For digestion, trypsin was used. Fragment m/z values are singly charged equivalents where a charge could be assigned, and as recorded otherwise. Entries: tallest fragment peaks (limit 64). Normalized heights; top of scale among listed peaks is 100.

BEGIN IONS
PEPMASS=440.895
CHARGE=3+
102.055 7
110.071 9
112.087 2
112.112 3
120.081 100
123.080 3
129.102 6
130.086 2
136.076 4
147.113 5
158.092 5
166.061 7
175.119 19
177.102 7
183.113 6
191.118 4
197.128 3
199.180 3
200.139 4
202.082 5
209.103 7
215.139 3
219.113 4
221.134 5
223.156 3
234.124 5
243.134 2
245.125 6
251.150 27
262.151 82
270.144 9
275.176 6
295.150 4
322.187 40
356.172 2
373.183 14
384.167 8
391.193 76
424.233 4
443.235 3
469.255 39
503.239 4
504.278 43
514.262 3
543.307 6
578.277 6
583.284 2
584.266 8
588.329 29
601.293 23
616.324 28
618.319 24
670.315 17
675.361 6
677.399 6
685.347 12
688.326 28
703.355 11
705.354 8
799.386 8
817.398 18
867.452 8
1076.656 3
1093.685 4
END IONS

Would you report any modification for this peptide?
No modification to report.

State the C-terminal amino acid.
Arginine [R].

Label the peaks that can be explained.
y1	175.119
y2	262.151
y3	391.193
y4	504.278
y5	618.319
y6	705.354
b2	251.150
b3	322.187
b4	469.255
b5	616.324
b6	703.355
b7	817.398
y1-NH3	158.092
y2-NH3	245.125
y3-H2O	373.183
y5-NH3	601.293
y6-NH3	688.326
b6-H2O	685.347
b7-H2O	799.386
a2	223.156
a5	588.329
a6	675.361
int. AF-CO	191.118
int. SN	202.082
int. HA	209.103
int. LE-CO	215.139
int. AF	219.113
int. LE	243.134
int. HAF	356.172
int. HAFF	503.239
E immonium	102.055
H immonium	110.071
R-NH3 immonium	112.087
F immonium	120.081

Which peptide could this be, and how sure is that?
* IHAFFSNLESR | confident

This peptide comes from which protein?
FRIGIDA-like protein (LOC104217606, A0A1U7VML4, Nicotiana sylvestris), residues 12 to 22; it is shared, with other genes numbering 2.